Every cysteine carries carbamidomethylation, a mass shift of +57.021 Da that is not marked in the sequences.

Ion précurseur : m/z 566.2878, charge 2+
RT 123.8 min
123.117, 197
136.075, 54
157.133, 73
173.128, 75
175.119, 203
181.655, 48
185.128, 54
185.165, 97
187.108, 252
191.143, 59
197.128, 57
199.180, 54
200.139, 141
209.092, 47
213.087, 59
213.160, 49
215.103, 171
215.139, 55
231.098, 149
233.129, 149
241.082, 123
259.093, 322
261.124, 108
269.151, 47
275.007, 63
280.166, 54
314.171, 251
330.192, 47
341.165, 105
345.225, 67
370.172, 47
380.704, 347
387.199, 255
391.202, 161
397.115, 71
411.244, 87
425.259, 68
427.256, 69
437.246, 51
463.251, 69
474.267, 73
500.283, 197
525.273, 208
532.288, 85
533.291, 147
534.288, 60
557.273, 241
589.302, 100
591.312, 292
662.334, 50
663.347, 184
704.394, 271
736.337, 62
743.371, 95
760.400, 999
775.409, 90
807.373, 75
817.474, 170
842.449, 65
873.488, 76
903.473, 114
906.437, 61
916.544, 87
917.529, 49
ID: EELPYLPDR
How sure: 99%
Theoretical neutral mass: 1130.5608 Da; Precursor error: +0.2 ppm; Intensity explained: 41%; Cleavages seen: 6 of 8; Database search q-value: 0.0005; Taxon: Mycobacterium tuberculosis; Neutral mass: 1130.561 Da; Residues whose order the peaks leave open: P7-D8
Labelled peaks: 136.075 is Y immonium | 175.119 is y1 | 213.087 is int PD | 231.098 is a2 | 233.129 is int PY-CO | 241.082 is b2-H2O | 259.093 is b2 | 261.124 is int PY | 370.172 is y3-NH3 | 380.704 is y6 2+ | 387.199 is y3 | 437.246 is y7 2+ | 500.283 is y4 | 663.347 is y5 | 743.371 is y6-NH3 | 760.400 is y6 | 873.488 is y7

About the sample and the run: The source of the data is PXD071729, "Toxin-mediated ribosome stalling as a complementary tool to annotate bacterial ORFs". organism=Mycobacterium tuberculosis H37Rv. Proteolysis: trypsin. Data were collected on Orbitrap Eclipse.